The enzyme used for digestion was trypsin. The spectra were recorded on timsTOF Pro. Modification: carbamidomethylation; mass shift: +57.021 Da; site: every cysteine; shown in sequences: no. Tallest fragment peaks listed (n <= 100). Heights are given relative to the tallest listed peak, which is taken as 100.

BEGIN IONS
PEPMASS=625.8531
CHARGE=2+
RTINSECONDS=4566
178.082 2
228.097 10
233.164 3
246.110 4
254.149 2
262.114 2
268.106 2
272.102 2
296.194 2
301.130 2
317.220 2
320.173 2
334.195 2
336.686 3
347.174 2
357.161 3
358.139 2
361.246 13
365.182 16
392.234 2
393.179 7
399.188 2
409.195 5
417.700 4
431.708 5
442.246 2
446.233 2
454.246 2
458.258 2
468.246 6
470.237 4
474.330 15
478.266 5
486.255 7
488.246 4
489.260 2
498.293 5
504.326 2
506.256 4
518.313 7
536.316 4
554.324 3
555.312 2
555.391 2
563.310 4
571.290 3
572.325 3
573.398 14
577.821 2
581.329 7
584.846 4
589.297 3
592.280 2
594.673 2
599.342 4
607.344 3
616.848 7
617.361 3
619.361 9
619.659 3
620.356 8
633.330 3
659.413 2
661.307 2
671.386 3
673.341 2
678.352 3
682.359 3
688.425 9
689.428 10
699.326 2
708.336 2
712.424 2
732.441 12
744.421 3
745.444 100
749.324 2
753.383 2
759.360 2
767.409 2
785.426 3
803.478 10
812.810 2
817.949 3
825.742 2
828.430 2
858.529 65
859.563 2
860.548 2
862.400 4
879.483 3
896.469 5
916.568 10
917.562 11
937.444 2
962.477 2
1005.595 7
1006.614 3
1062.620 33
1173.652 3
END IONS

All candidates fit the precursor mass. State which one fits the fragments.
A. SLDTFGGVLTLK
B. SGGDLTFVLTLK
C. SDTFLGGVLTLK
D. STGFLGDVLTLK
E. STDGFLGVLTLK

(D)
b and y ions with a match: 3 for A, 3 for B, 3 for C, 11 for D and 4 for E.

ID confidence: 0.99
Annotated peaks: 228.097 -> b3-H2O, 246.110 -> b3, 361.246 -> y3, 365.182 -> a4, 393.179 -> b4, 474.330 -> y4, 478.266 -> a5, 488.246 -> b5-H2O, 506.256 -> b5, 555.391 -> y5-H2O, 573.398 -> y5, 616.848 -> parent-H2O^2, 688.425 -> y6, 745.444 -> y7, 759.360 -> b8-H2O, 858.529 -> y8, 1005.595 -> y9, 1062.620 -> y10